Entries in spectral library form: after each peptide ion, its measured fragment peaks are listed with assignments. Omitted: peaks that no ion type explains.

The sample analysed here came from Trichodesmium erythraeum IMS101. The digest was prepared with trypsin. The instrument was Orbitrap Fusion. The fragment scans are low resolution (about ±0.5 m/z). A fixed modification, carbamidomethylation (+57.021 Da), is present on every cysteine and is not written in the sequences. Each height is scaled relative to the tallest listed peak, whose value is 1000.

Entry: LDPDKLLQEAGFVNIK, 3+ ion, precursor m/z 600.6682
• 129.1   263 = y1-H2O
• 147.0   280 = y1
• 201.1   838 = a2
• 229.1   432 = b2
• 374.2   423 = y3
• 473.2   614 = y4
• 677.4   1000 = y6
• 738.3   373 = y13^2
• 748.4   958 = y7
• 749.4   325 = y7+i
• 778.4   242 = b7-NH3
• 786.3   792 = y14^2
• 877.4   598 = y8
• 1118.5   612 = y10
• 1119.6   386 = y10+i
• 1231.6   274 = y11
Estimated confidence: 99%